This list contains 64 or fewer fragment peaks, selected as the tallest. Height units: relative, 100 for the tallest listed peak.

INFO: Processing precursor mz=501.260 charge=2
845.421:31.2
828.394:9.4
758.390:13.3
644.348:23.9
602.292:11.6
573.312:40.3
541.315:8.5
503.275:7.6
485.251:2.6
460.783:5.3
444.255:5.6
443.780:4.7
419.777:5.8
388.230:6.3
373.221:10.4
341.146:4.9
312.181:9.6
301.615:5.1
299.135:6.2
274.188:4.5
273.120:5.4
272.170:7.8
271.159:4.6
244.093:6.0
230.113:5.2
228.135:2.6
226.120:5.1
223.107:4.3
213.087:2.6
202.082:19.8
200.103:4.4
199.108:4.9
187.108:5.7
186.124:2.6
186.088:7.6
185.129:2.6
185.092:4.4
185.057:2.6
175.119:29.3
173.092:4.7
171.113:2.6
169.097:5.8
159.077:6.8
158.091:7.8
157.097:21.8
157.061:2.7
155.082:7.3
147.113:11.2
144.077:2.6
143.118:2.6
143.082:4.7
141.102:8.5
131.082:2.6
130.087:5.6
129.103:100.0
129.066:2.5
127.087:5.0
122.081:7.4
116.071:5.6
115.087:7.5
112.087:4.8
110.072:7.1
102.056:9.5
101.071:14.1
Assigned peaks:
* 175.119 = y1
* 274.188 = y2
* 388.230 = y3
* 573.312 = y5
* 644.348 = y6
* 758.390 = y7
* 845.421 = y8
* 157.097 = b2
* 158.091 = y1-NH3
* 485.251 = y4-NH3
* 828.394 = y8-NH3
* 226.120 = b3-H2O
* 341.146 = b4-NH3
* 129.103 = a2
* 115.087 = int AA-CO
* 143.082 = int AA
* 169.097 = int VS-H2O
* 186.088 = int NA
* 187.108 = int VS
* 202.082 = int SN
* 273.120 = int SNA
* 112.087 = imm(R-NH3)
Proposed peptide: GVSNAANNVR
Match confidence: confident
PTMs: none
Elemental formula: C39H68N16O15
Monoisotopic mass: 1000.5050 Da
Source protein: Uncharacterized protein (D9Q98_001400, A0A9D4TZZ6)
Residues: 204-213
Neutral mass: 1000.505 Da
Order taken from the database: G1-V2, A6-N7

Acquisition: The analysed material came from Chlorella vulgaris. Recorded for this sample: material: whole cells; treatment: spark discharge; extract: pellet; time: directly processed. The digestion used trypsin. Instrument and fragmentation method: Q Exactive, HCD.